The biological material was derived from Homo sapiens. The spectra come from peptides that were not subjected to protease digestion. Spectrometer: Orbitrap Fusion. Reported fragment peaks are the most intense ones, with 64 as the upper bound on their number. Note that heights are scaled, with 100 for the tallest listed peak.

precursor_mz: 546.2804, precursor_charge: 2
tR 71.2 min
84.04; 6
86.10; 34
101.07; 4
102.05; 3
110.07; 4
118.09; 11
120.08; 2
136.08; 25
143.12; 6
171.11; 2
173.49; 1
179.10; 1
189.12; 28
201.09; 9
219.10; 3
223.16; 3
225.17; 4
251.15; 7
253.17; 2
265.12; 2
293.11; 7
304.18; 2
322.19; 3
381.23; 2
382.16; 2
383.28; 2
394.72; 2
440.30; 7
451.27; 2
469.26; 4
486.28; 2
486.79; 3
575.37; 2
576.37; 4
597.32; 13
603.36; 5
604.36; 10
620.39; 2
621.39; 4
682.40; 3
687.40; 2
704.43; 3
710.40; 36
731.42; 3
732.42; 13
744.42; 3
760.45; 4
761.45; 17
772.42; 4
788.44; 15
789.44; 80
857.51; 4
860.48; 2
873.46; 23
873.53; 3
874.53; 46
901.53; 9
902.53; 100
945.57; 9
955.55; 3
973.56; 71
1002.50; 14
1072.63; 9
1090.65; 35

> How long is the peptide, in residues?
Number of residues: 9.

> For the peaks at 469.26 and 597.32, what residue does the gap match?
Gap: 128.06 | Match: glutamine (Q) | Residue mass: 128.06

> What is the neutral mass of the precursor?
1090.546 Da. Working: subtract the proton mass 1.00728 from the m/z, then multiply by 2.

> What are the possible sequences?
HLAFQIYEA (confidence 99%)

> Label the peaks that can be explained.
  219.10 y2
  382.16 y3
  251.15 b2
  322.19 b3
  469.26 b4
  597.32 b5
  710.40 b6
  873.46 b7
  1002.50 b8
  201.09 y2-H2O
  304.18 b3-H2O
  223.16 a2
  682.40 a6
  84.04 immonium E-H2O
  86.10 immonium L/I
  101.07 immonium Q
  102.05 immonium E
  110.07 immonium H
  120.08 immonium F
  136.08 immonium Y
Probable second peptide in the scan: RLLGYQGIAV (2+, m/z 545.33): y1 118.09, y2 189.12, b3 383.28, b4 440.30, b5 603.36, b6 731.42, b7 788.44, b8 901.53